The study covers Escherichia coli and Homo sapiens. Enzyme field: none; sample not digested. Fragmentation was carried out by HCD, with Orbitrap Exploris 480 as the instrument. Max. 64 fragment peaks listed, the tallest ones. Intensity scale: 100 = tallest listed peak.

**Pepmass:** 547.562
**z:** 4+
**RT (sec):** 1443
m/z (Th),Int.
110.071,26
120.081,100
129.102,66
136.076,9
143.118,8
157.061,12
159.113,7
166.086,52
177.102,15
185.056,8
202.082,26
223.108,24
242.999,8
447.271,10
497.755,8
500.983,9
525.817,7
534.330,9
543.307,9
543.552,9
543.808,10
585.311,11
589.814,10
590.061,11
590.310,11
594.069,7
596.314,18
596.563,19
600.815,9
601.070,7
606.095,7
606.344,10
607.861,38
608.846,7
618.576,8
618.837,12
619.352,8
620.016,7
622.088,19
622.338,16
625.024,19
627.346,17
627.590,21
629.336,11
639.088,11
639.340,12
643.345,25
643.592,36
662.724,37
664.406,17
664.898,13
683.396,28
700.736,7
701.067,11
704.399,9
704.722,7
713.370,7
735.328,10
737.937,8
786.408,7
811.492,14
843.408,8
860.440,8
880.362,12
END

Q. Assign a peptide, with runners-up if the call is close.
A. SNLNRQFLFQKKHVGRSK (prob. 0.99)

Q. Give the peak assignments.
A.
* 110.071 = immonium H
* 120.081 = immonium F
* 129.102 = y_1-18
* 185.056 = b_2-17
* 202.082 = b_2
* 447.271 = y_4
* 525.817 = y_9-17^2
* 534.330 = y_9^2
* 543.307 = precursor-17^4
* 585.311 = b_5
* 607.861 = y_10^2
* 625.024 = y_15^3
* 662.724 = y_16^3
* 664.406 = y_11^2
* 683.396 = y_6
* 700.736 = y_17^3
* 701.067 = y_17^3 isotope
* 713.370 = b_6
* 737.937 = y_12^2
* 811.492 = y_7
* 843.408 = b_7-17
* 860.440 = b_7

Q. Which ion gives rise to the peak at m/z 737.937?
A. That's y_12^2 at m/z 737.937, in other words the last 12 residues (FLFQKKHVGRSK), charge 2+.

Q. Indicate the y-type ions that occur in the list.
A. y4, y6, y7, y9, y10, y11, y12, y15, y16 and y17.